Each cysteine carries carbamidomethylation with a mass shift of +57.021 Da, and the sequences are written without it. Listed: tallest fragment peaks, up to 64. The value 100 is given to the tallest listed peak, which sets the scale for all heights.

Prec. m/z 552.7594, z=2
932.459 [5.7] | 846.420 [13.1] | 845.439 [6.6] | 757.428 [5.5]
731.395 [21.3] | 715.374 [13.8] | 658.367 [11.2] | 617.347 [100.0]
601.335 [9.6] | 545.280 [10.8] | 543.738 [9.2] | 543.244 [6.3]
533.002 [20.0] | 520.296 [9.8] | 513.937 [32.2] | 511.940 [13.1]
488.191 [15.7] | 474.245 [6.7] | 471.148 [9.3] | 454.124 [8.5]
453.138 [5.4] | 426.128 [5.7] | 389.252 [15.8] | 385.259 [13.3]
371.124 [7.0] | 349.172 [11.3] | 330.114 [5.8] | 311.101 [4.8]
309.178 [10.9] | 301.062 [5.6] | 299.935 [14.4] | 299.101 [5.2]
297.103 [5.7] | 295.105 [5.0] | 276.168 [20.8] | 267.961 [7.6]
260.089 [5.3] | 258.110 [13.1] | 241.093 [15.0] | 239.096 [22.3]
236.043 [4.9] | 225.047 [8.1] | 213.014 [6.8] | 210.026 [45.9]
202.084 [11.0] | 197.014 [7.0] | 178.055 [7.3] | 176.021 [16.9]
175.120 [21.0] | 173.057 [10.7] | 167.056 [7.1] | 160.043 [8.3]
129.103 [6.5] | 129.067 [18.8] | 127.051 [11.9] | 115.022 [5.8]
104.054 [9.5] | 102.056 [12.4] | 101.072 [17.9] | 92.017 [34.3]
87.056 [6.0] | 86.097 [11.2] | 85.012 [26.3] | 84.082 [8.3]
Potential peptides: {"GDSNNPMLTR": "99%"}
PTMs: none
Chemical formula: C43H73N15O17S
Monoisotopic mass: 1103.5030 Da
Share of listed intensity explained: 31%
Order taken from the database: G1-D2
Peak labels:
* 175.120 = y1
* 276.168 = y2
* 389.252 = y3
* 520.296 = y4
* 617.347 = y5
* 309.178 = y5^2+
* 731.395 = y6
* 845.439 = y7
* 932.459 = y8
* 173.057 = b2
* 260.089 = b3
* 471.148 = b5-NH3
* 86.097 = imm(L/I)
* 87.056 = imm(N)
* 104.054 = imm(M)

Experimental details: Proteolysis was carried out with trypsin. The measurements were made on Q Exactive.